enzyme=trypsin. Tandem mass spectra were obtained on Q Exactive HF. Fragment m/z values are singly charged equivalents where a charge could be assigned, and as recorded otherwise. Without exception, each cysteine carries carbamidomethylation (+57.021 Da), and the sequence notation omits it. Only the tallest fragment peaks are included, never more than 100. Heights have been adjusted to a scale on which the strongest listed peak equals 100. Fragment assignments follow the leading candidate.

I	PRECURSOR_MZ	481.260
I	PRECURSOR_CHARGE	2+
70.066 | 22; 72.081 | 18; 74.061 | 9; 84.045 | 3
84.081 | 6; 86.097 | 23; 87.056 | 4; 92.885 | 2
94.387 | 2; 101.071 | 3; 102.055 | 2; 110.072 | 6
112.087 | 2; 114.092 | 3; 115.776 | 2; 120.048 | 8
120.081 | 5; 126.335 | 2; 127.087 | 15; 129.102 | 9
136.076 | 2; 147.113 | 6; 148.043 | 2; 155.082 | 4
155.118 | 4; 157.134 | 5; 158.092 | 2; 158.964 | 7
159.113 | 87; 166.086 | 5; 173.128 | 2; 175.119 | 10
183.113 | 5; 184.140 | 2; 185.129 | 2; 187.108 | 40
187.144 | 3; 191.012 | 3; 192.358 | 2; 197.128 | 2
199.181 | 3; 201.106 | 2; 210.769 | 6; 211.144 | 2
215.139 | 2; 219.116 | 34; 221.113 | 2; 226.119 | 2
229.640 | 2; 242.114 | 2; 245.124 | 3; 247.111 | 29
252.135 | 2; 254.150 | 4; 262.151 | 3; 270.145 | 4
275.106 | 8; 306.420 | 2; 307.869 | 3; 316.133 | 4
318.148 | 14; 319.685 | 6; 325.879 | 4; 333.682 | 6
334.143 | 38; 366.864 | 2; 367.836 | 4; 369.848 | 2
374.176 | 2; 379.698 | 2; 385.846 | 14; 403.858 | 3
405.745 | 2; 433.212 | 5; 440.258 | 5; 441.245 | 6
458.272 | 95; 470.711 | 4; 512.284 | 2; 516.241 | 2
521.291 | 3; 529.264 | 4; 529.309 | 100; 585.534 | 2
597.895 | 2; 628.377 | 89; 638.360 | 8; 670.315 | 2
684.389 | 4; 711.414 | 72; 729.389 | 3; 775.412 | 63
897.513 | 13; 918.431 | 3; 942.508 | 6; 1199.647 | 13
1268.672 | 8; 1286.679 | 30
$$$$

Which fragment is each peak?
70.066	immonium P
72.081	immonium V
112.087	immonium R-NH3
158.092	y1-NH3
159.113	a2
175.119	y1
187.108	b2
197.128	int(PV)
219.116	int(VM[Oxidation]-CO)
229.640	y4²⁺
245.124	y2-NH3
247.111	int(VM[Oxidation])
262.151	y2
270.145	b3-CH4SO
316.133	b3-H2O
318.148	int(M[Oxidation]VA)
334.143	b3
379.698	y7-NH3²⁺
433.212	b4
440.258	y4-H2O
441.245	y4-NH3
458.272	y4
512.284	y5-NH3
529.309	y5
628.377	y6
711.414	y7-CH4SO
775.412	y7

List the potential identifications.
1. SVM[Oxidation]VAPVSR - very strong

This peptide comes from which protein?
ABC efflux transporter, permease protein, Drug Exporter-1 (DrugE1) Family (NVIE_025080, A0A060HUK5), residues 98 to 106.

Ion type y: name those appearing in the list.
y1, y2, y4, y5, y6 and y7.